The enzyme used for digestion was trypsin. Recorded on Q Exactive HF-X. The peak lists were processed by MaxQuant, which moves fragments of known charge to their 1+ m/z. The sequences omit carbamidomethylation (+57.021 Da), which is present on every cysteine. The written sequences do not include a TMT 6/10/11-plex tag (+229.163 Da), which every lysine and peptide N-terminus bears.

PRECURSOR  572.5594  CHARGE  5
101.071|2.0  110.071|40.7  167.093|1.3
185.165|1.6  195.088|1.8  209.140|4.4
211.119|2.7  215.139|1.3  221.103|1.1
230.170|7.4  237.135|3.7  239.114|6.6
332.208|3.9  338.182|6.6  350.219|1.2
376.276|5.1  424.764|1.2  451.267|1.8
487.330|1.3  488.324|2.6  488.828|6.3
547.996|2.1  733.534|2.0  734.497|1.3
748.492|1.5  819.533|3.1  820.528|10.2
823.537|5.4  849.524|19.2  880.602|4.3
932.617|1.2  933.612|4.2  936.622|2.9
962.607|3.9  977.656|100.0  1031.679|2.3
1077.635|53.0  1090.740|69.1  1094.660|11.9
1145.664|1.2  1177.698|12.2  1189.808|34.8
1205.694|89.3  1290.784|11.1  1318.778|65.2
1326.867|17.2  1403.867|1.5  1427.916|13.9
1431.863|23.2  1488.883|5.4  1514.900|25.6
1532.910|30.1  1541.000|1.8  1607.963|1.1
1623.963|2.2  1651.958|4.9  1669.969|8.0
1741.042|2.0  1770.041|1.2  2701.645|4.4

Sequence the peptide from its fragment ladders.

A precursor at m/z 572.5594 with charge 5+ means a neutral mass of 2857.761 Da.

y series read C-terminus first; origin at water plus a proton (19.018):
y1 376.276: +357.258 = K(+229.16)
y2 733.534: +357.258 = K(+229.16)
y3 880.602: +147.068 = F
y4 977.656: +97.054 = P
y5 1090.740: +113.084 = L/I
y6 1189.808: +99.068 = V
y7 1326.867: +137.059 = H
y8 1427.916: +101.049 = T
y9 1541.000: +113.084 = L/I
MH+ - last y ion: 1317.77 = a stretch that the mass alone does not identify

From the N-terminus, the b series, with one proton (1.007) as its origin:
b2 734.497: +733.490 = possibly F + K(+229.16), after taking off the terminal +229.16
b3 849.524: +115.027 = D
b4 962.607: +113.083 = L/I
b5 1077.635: +115.028 = D
b6 1205.694: +128.059 = Q
b7 1318.778: +113.084 = L/I
b8 1431.863: +113.085 = L/I
b9 1532.910: +101.047 = T
b10 1669.969: +137.059 = H

That gives [733.490 Da]DLDQLLTHVLPFKK; these steps do not settle the rest. L = Leu or Ile.

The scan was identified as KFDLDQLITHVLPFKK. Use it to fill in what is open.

733.490 = (+229.16)-K(+229.16)F (calculated 733.489)
Whole peptide: calculated 2857.760 Da, measured 2857.761.

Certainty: 0.99
Ion assignments:
m/z 376.28: y1
m/z 733.53: y2
m/z 880.60: y3
m/z 977.66: y4
m/z 1090.74: y5
m/z 1189.81: y6
m/z 1326.87: y7
m/z 1427.92: y8
m/z 1541.00: y9
m/z 734.50: b2
m/z 849.52: b3
m/z 962.61: b4
m/z 1077.64: b5
m/z 1205.69: b6
m/z 1318.78: b7
m/z 1431.86: b8
m/z 1532.91: b9
m/z 1669.97: b10
m/z 1514.90: b9-H2O
m/z 1651.96: b10-H2O
m/z 1177.70: a6
m/z 1290.78: a7
m/z 1403.87: a8
m/z 209.14: int(HV-CO)
m/z 211.12: int(TH-CO)
m/z 215.14: int(IT)
m/z 221.10: int(TH-H2O)
m/z 237.14: int(HV)
m/z 239.11: int(TH)
m/z 338.18: int(THV)
m/z 350.22: int(HVL)
m/z 451.27: int(ITHV)
m/z 101.07: Q immonium
m/z 110.07: H immonium
m/z 230.17: tag ion